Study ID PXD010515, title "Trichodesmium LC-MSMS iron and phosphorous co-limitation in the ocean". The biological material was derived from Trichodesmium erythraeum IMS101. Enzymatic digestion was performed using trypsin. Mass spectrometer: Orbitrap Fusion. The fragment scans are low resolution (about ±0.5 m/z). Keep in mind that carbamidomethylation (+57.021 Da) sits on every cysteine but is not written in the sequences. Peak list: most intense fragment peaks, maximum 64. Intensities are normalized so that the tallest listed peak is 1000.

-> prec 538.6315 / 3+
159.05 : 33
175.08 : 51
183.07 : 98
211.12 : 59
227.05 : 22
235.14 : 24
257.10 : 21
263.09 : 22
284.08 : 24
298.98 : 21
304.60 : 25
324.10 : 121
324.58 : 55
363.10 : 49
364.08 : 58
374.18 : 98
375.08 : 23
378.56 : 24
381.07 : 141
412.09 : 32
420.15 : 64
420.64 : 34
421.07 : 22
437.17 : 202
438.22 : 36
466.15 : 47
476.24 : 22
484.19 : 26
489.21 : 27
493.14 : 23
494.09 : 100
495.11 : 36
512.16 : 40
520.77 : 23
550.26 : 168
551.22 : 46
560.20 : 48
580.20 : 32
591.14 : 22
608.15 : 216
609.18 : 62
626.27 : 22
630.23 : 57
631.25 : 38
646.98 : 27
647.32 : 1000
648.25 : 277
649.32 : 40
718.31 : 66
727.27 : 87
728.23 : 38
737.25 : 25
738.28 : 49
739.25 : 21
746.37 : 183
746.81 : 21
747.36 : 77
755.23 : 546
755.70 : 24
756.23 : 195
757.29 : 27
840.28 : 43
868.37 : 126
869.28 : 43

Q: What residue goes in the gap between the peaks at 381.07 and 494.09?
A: The match is leucine or isoleucine (L/I): gap 113.02, residue mass 113.08.

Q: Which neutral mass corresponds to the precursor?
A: 1612.873 Da. Working: subtract the proton mass 1.00728 from the m/z, then multiply by 3.

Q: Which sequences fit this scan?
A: DQHINFIVPIYVR, 0.99

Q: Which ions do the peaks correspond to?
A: [(175.08, "y1"), (437.17, "y3"), (550.26, "y4"), (647.32, "y5"), (324.10, "y5(2+)"), (746.37, "y6"), (374.18, "y6(2+)"), (381.07, "b3"), (494.09, "b4"), (608.15, "b5"), (755.23, "b6"), (868.37, "b7"), (484.19, "b8(2+)"), (257.10, "y2-NH3"), (420.15, "y3-NH3"), (363.10, "b3-H2O"), (364.08, "b3-NH3"), (591.14, "b5-NH3"), (737.25, "b6-H2O"), (727.27, "a6"), (438.22, "y3 13C"), (495.11, "b4 13C"), (551.22, "y4 13C"), (609.18, "b5 13C"), (648.25, "y5 13C"), (869.28, "b7 13C")]